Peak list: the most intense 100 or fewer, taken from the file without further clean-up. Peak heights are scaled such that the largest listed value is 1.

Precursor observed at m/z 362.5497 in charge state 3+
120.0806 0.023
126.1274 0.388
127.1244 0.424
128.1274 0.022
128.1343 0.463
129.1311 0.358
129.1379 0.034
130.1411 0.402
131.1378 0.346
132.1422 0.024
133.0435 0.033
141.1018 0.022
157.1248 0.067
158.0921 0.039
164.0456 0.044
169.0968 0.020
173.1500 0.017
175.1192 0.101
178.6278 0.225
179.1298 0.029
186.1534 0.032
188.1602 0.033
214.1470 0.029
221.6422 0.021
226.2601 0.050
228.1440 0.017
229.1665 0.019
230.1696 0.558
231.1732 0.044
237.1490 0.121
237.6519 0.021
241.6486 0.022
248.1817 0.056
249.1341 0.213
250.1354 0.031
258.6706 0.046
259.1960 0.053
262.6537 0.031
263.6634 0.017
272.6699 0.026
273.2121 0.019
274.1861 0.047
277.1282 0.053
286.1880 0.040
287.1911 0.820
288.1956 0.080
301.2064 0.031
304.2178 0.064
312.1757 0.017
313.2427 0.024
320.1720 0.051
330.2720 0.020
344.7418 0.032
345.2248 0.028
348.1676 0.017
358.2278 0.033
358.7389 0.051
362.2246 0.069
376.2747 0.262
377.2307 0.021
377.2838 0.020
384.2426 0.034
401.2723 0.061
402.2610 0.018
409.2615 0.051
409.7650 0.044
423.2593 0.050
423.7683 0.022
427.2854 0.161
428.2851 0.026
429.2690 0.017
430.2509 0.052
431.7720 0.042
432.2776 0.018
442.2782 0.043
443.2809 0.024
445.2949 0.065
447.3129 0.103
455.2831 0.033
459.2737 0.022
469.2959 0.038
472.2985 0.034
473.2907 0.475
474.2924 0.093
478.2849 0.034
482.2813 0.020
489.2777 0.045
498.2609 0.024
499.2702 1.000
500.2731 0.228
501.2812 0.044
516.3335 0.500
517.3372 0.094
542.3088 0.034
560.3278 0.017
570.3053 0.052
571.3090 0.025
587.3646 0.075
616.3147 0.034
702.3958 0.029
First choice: [TMT6plex]-GPDAAS[Dehydrated]K[TMT6plex]
Estimated probability: 90%
Competing matches: none in contention
Modified residues: a TMT 6/10/11-plex tag on the N-terminus, dehydration on S6 and a TMT 6/10/11-plex tag on K7; Elemental formula: C42[13C]8H82N10[15N]2O14; Monoisotopic mass: 1084.6283 Da; Precursor mass error: -0.9 ppm; Bond coverage: 6 of 6; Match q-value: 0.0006; Protein match: 26S proteasome regulatory subunit 4 (PSMC1, P62191); Stretches of unproven order: none
Annotated peaks: 126.1274 -> reporter ion, 127.1244 -> reporter ion, 128.1274 -> reporter ion, 128.1343 -> reporter ion, 129.1311 -> reporter ion, 129.1379 -> reporter ion, 130.1411 -> reporter ion, 131.1378 -> reporter ion, 132.1422 -> reporter ion M+1, 214.1470 -> y2-H2O++, 230.1696 -> intact tag, 231.1732 -> intact tag M+1, 258.6706 -> y3++, 259.1960 -> a1, 287.1911 -> b1, 288.1956 -> b1 M+1, 376.2747 -> y1, 384.2426 -> b2, 427.2854 -> y2-H2O, 428.2851 -> y2-H2O M+1, 445.2949 -> y2, 499.2702 -> b3, 500.2731 -> b3 M+1, 501.2812 -> b3 M+2, 516.3335 -> y3, 517.3372 -> y3 M+1, 542.3088 -> a4, 570.3053 -> b4, 571.3090 -> b4 M+1, 587.3646 -> y4, 702.3958 -> y5

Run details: The sample originates from Homo sapiens. Experimental condition: strain: SaOS-2; material: osteosarcoma cells; tmt mix: MST4 overexpression and empty vector control, three replicates each. The peptides result from digestion with trypsin. MS2 spectra: HCD, acquired on Orbitrap Fusion.